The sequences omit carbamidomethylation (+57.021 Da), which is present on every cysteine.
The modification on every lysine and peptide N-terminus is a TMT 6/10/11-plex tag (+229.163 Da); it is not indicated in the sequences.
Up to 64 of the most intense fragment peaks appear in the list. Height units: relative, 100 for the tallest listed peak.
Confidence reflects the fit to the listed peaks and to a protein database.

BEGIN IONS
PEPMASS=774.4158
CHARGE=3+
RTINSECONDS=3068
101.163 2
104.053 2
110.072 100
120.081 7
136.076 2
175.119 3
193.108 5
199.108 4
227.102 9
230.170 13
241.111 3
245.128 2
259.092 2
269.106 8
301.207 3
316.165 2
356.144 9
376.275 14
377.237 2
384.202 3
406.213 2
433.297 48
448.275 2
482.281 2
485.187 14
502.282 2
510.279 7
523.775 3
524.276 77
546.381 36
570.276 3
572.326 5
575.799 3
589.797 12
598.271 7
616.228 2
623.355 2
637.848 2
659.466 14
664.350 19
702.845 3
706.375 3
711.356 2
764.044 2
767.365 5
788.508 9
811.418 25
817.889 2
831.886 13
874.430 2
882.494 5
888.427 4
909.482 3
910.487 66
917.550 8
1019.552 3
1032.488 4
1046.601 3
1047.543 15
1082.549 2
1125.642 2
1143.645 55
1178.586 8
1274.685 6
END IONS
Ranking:
1. AFTDFVHMPEEEIIGK - 0.99
PTMs: only the fixed ones | Error: +3.3 ppm | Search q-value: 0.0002
What each peak is:
imm. M: 104.053
imm. H: 110.072
imm. F: 120.081
int(PE-CO): 199.108
int(PE): 227.102
whole tag: 230.170
int(HM-CO): 241.111
int(EE): 259.092
int(HM): 269.106
b1: 301.207
int(PEE): 356.144
y1: 376.275
int(FVH): 384.202
y2: 433.297
b2: 448.275
int(PEEE): 485.187
b7^2+: 524.276
y3: 546.381
y8^2+: 572.326
b8^2+: 589.797
int(PEEEI): 598.271
y9^2+: 637.848
y4: 659.466
b4: 664.350
b10^2+: 702.845
y10^2+: 706.375
int(PEEEII): 711.356
b11^2+: 767.365
y5: 788.508
b5: 811.418
b12^2+: 831.886
a6: 882.494
b13^2+: 888.427
b6: 910.487
y6: 917.550
a7: 1019.552
y7: 1046.601
b7: 1047.543
y8-H2O: 1125.642
y8: 1143.645
b8: 1178.586
y9: 1274.685

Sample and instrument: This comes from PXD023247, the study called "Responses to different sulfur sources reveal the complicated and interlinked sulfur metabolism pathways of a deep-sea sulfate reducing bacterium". This sample is of Oceanidesulfovibrio marinus origin. Sample conditions: run type: fraction series; strain: CS1; material: cells. Proteolytic enzyme: trypsin. MS instrument: Q Exactive Plus | fragmentation: HCD.